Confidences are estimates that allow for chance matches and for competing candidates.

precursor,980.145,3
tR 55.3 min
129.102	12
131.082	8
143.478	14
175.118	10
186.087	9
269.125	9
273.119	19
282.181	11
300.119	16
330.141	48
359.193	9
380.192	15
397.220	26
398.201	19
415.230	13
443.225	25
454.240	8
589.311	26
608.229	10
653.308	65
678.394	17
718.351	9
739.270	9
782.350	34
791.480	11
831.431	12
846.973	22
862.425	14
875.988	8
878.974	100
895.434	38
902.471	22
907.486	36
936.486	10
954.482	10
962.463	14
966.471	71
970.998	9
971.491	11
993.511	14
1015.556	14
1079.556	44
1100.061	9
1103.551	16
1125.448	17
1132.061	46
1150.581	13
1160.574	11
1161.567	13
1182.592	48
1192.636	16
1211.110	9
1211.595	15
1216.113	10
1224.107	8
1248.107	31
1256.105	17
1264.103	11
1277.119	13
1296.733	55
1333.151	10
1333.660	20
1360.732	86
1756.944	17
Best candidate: unassigned
Measured neutral mass: 2937.413 Da

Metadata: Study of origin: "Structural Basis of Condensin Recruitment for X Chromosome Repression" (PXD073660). Species of origin: Caenorhabditis elegans. Sample conditions: treatment: BS3 cross-linking; dose: 0.5 mM BS3; extract: in-gel trypsin digest of cross-linked bands. Enzymatic digestion was performed using trypsin. MS used: Orbitrap Ascend.